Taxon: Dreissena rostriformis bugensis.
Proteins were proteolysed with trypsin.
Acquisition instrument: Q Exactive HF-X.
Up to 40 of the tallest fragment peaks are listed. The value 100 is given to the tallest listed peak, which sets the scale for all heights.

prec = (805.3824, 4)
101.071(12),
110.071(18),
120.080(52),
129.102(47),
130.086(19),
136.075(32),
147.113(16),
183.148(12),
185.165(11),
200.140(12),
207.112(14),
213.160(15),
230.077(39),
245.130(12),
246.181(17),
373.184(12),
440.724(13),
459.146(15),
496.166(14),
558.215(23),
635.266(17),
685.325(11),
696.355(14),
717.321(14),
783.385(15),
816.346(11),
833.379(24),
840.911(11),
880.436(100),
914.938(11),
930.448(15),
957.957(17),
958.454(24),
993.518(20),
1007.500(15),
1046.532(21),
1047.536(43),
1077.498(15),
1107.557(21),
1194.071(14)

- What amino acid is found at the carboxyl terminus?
  K (lysine).

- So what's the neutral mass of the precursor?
  3217.500 Da, from (m/z − 1.00728) × 4.

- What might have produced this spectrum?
  NDDNVKFPFQVSFSDENKNLPSGTYEVK, probability 90%

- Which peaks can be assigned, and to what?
  147.113 y1, 246.181 y2, 696.355 y6, 783.385 y7, 880.436 y8, 440.724 y8^2, 993.518 y9, 1107.557 y10, 840.911 y15^2, 957.957 y17^2, 1007.500 y18^2, 230.077 b2, 459.146 b4, 558.215 b5, 833.379 b7, 1077.498 b9, 129.102 y1-18, 130.086 y1-17, 816.346 b7-17, 245.130 int FP, 373.184 int PFQ, 635.266 int PSGTYE, 101.071 imm Q, 120.080 imm F, 136.075 imm Y, 958.454 y17^2 13C

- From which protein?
  Translocon-associated protein subunit delta (DPMN_004582, A0A9D4MRZ3, Dreissena polymorpha), residues 79 to 106.

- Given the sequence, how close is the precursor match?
  The theoretical m/z is 805.3874, which gives an error of -6.2 ppm.

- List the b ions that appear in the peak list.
  b2, b4, b5, b7 and b9.